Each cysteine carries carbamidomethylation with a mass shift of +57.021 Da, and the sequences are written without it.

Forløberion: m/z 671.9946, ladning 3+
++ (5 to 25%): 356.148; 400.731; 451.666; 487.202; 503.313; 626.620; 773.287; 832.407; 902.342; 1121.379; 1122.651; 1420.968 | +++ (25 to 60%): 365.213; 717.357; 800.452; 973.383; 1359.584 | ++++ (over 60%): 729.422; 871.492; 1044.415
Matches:
1) [Formyl]-KDGEEGEEAAVAAPEEVKK, 30%
Measured neutral mass: 2012.962 Da
Assigned peaks:
m/z 503.313: y_4
m/z 729.422: y_6
m/z 365.213: y_6 2+
m/z 800.452: y_7
m/z 400.731: y_7 2+
m/z 871.492: y_8
m/z 773.287: b_7
m/z 902.342: b_8
m/z 451.666: b_8 2+
m/z 973.383: b_9
m/z 1044.415: b_10
m/z 356.148: internal PEE

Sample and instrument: The biological material was derived from Arabidopsis thaliana. Recorded for this sample: strain: Col-0; time: 2.5 weeks growth; medium: soil, 16 hour photoperiod. For digestion, trypsin was used. The peptides were measured on Q Exactive.